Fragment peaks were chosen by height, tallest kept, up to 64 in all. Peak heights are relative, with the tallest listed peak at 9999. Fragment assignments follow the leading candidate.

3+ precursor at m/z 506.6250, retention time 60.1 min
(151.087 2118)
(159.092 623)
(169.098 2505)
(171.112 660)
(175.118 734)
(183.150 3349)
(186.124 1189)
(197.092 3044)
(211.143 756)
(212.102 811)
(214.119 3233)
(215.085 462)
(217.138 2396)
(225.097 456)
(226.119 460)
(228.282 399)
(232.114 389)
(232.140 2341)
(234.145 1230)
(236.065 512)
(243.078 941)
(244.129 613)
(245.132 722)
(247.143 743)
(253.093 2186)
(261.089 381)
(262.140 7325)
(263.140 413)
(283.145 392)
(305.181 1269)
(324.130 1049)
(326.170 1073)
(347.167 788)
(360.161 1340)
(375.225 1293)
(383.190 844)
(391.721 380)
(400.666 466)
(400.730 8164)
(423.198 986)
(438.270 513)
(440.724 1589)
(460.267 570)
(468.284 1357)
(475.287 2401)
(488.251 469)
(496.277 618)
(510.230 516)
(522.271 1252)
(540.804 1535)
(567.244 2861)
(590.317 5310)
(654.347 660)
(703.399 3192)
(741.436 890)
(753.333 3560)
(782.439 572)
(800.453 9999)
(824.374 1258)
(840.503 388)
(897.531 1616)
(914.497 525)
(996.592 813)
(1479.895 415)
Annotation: y3²⁺ 171.11, y4 438.27, y6 741.44, y7 840.50, y8 897.53, y9 996.59, y13³⁺ 468.28, b2 253.09, b3 324.13, b4 423.20, b4²⁺ 212.10, b5 522.27, b10²⁺ 540.80, a2 225.10
Candidate: DHAVVVGVFRPPPK (0.90)
Modified residues: none
Precursor mass error: +1.1 ppm
Bonds covered: 10 of 13
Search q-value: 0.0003
Protein: rRNA 2'-O-methyltransferase fibrillarin (101742289, A0A8R2AJ05)
Organism: Bombyx mori
Neutral mass: 1516.853 Da
Order taken from the database: F9-R10, P12-K14

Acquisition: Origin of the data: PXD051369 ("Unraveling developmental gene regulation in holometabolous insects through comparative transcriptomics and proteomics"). The sample was sourced from Bombyx mori. The sample: material: whole animal; time: pupa, day 3 post-pupation; stage: pupa. The proteins were cleaved with trypsin. Peptides were fragmented with HCD and the spectra were recorded on Orbitrap Exploris 480.